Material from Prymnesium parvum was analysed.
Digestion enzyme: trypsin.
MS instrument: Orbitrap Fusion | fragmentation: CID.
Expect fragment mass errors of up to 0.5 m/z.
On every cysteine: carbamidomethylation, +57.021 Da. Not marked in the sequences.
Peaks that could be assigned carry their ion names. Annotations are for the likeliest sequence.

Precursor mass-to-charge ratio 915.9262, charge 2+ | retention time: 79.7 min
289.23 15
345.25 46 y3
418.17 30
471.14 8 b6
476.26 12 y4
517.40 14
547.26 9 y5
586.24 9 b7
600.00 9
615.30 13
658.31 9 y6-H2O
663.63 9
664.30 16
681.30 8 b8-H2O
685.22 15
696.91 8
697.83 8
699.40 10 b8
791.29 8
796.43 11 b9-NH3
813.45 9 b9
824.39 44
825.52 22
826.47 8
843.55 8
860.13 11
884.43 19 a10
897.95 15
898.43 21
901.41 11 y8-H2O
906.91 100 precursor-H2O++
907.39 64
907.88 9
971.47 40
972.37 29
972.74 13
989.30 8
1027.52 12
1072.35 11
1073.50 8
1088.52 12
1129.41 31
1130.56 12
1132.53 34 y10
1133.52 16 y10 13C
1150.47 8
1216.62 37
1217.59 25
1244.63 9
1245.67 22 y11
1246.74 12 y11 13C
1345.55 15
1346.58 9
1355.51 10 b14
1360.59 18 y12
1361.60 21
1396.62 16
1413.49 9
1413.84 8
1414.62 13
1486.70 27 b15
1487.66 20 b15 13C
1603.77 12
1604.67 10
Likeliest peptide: AGGDGLDINVENEAMPTK (prob. 90%)
PTMs: none; Elemental formula: C75H123N21O30S; Calculated monoisotopic mass: 1829.8465 Da; Error: -4.7 ppm; Share of listed intensity explained: 37%; Protein match: rRNA-processing protein EBP2 (AB1Y20_007937, A0AB34ISA6); Residues: 173-190; Taxon: Prymnesium parvum